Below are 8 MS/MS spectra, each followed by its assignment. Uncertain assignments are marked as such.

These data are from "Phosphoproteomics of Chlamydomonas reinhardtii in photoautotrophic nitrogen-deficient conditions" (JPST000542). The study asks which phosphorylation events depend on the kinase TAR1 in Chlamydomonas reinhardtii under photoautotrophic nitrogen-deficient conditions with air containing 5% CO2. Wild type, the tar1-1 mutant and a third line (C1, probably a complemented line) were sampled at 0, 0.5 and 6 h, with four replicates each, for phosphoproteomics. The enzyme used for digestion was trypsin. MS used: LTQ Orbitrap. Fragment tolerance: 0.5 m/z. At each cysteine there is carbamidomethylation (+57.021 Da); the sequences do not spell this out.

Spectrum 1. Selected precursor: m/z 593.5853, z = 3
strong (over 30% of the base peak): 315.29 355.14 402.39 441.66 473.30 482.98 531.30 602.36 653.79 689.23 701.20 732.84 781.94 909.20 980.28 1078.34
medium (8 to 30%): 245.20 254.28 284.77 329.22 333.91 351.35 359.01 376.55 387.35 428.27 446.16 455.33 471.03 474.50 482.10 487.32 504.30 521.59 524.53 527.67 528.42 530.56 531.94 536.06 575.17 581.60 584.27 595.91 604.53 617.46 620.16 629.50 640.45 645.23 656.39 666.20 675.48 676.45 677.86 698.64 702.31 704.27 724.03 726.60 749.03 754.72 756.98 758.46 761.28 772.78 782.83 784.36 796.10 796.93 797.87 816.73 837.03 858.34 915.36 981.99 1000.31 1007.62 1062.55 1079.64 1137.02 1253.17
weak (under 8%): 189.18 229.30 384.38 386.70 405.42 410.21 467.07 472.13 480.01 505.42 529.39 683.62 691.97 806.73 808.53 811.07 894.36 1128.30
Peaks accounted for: y3 +PAK at 315.29 | y4 +S at 402.39 | y5 +A at 473.30 | y6 +E at 602.36 | y7^2 +V at 351.35 | y8^2 +A at 386.70 | y16^2 at 806.73 | b8 at 894.36 | b9^2 +L at 504.30 | b10 +A at 1078.34 | b12^2 +VE at 653.79 | b13^2 +A at 689.23 | b14^2 +S at 732.84 | y4-18 at 384.38 | b3-98 at 254.28 | b13-98^2 at 640.45 | b14-18^2 at 724.03 | b9-98^2 or y5-18 at 455.33 | y7 or y15-98^2 at 701.20 | y5 13C at 474.50
Rank 1: S(ph)LAGS(ph)M(ox)GNLAVEASPAK, 99%

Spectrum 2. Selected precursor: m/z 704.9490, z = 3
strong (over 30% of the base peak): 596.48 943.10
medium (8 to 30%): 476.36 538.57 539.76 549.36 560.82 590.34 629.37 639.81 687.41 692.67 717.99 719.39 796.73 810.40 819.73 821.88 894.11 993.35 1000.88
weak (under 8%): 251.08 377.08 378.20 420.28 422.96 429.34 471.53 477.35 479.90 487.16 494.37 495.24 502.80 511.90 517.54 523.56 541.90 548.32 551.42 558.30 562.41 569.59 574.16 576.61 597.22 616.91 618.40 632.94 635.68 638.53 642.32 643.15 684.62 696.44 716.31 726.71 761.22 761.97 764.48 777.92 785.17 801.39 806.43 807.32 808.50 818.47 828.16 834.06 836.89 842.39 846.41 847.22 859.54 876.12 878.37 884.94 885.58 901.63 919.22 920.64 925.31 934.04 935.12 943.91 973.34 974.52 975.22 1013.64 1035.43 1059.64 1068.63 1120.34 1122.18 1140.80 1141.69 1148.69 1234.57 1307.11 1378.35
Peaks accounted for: y4 at 476.36 | y5 +Y(ph) at 719.39 | y6 +S at 806.43 | y7 +S(ph) at 973.34 | y8 +M(ox) at 1120.34 | y8^2 at 560.82 | y9^2 +D at 618.40 | y11^2 +QA at 717.99 | y16^2 at 943.10 | b5 at 494.37 | b6 +G at 551.42 | b8 +QQ at 807.32 | b9 +A at 878.37 | b10 +D at 993.35 | y13^2 or b14-18^2 at 810.40 | b14^2 or b15-98^2 at 819.73 | y16-98^2 or y15^2 at 894.11 | y4 13C at 477.35
Rank 1: DLPPAGQQADM(ox)S(ph)SY(ph)VTTR, 50% / DLPPAGQQADM(ox)S(ph)S(ph)YVTTR, 25% / DLPPAGQQADM(ox)SS(ph)Y(ph)VTTR, 5% / DLPPAGQQADM(ox)S(ph)SYVT(ph)TR, 5%

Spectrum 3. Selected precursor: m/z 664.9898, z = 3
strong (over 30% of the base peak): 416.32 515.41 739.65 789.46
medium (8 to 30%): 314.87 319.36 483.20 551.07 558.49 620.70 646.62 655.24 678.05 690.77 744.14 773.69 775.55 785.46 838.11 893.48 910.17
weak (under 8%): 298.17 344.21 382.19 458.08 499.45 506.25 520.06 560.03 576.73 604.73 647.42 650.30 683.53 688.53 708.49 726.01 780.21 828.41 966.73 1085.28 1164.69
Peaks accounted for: y3 +GSR at 319.36 | y4 +P at 416.32 | y5 +V at 515.41 | y6^2 +L at 314.87 | y7 +F at 775.55 | y10^2 +PEV at 551.07 | b8 at 893.48 | b12^2 at 683.53 | b13^2 +L at 739.65 | b14^2 +V at 789.46 | b15^2 +P at 838.11 | b17^2 +GS at 910.17 | b3-17 at 298.17 | b5-18 at 650.30 | b13-98^2 at 690.77
Rank 1: QVSWS(ph)PGAPEVFLVPGSR, 80% / QVS(ph)WSPGAPEVFLVPGSR, 5%

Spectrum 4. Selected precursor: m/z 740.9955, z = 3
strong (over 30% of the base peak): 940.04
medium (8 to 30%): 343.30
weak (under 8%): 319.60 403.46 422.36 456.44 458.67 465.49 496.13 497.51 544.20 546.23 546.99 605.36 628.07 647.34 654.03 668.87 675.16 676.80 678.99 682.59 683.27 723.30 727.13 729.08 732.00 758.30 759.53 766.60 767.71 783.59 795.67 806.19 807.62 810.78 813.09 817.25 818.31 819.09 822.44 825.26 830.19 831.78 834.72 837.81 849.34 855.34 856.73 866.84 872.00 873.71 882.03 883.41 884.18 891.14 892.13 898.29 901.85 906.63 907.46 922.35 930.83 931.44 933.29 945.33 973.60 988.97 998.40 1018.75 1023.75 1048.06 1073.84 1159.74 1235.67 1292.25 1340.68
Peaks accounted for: y3 +PAR at 343.30 | y4 +L at 456.44 | b14^2 at 732.00 | b17^2 +GM(ox)V at 883.41 | b18^2 +L at 940.04 | b18-98^2 at 891.14
Rank 1: TNTQTS(ph)NT(ph)GGGLGLGM(ox)VLPAR, 20% / T(ph)NT(ph)QTSNTGGGLGLGM(ox)VLPAR, 15% / T(ph)NTQT(ph)SNTGGGLGLGM(ox)VLPAR, 10% / T(ph)NTQTSNT(ph)GGGLGLGM(ox)VLPAR, 10%

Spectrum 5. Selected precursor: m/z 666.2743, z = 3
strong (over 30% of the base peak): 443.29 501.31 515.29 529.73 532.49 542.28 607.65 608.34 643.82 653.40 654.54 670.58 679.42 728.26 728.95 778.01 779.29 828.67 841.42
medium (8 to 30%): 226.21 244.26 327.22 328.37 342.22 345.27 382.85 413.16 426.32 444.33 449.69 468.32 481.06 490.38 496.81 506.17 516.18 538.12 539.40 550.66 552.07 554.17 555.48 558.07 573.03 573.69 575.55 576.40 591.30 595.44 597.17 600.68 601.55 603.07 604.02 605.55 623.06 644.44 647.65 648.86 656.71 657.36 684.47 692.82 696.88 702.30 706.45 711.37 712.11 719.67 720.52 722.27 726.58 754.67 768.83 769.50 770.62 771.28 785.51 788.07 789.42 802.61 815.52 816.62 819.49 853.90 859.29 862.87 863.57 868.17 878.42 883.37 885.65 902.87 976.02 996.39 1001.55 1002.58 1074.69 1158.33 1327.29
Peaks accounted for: y2 +S(ph)R at 342.22 | y3 +T at 443.29 | y4 +V at 542.28 | y6 +LA at 726.58 | y7 +D at 841.42 | y8 +C at 1001.55 | y8^2 at 501.31 | y9^2 +L at 558.07 | b5 at 597.17 | b6 +N at 711.37 | b8 +DG at 883.37 | b9 +L at 996.39 | b12^2 +CDL at 692.82 | b14^2 +AV at 778.01 | b15^2 +T at 828.67 | y2-98 at 244.26 | y3-98 at 345.27 | y5-98 at 515.29 | b3-98 at 327.22 | b10-98^2 at 529.73 | b13-98^2 at 679.42 | b15-98^2 at 779.29 | y11^2 or b12-98^2 at 643.82 | b13^2 or b7-98 at 728.26 | y5-98 13C at 516.18 | y8 13C at 1002.58
Rank 1: KES(ph)TANDGLCDLAVTS(ph)R, 70% / KEST(ph)ANDGLCDLAVTS(ph)R, 15% / KES(ph)TANDGLCDLAVT(ph)SR, 10%

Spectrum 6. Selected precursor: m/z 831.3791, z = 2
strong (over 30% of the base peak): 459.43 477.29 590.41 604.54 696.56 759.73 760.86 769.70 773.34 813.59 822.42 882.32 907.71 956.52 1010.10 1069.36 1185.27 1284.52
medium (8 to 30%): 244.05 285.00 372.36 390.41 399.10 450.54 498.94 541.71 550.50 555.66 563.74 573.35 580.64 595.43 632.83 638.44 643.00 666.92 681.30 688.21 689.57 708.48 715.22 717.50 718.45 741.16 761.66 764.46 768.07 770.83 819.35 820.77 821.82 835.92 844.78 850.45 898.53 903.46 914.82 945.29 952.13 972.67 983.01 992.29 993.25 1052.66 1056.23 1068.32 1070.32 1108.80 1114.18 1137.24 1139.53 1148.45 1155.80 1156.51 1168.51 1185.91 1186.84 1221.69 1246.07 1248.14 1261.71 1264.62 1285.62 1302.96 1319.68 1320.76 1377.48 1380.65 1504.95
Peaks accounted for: no assignments
Rank 1: unknown

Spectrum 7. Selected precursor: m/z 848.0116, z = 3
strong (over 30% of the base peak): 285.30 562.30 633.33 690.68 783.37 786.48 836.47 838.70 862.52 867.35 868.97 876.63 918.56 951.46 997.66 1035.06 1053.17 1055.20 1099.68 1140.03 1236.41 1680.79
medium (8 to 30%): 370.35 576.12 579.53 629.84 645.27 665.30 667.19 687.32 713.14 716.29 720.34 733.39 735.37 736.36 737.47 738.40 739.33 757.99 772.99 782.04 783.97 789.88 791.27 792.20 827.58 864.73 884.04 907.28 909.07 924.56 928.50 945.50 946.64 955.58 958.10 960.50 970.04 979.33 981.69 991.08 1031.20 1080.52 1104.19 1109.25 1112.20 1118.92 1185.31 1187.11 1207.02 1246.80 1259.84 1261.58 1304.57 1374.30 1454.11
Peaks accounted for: no assignments
Rank 1: unidentified

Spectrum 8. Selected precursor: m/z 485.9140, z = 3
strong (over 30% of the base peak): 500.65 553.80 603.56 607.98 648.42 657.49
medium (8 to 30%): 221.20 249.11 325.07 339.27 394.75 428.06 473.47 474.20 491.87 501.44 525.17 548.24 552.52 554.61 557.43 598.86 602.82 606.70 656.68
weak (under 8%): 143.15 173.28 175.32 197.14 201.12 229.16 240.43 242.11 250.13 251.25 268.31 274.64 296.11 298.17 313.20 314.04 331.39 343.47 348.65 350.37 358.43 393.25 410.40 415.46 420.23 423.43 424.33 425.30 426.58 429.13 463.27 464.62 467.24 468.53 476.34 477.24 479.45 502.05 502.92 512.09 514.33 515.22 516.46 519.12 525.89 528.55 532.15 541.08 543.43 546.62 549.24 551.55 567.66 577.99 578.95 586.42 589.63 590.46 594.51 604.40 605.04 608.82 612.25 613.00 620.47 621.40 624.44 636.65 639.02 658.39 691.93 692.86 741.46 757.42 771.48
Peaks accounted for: no assignments
Rank 1: unidentified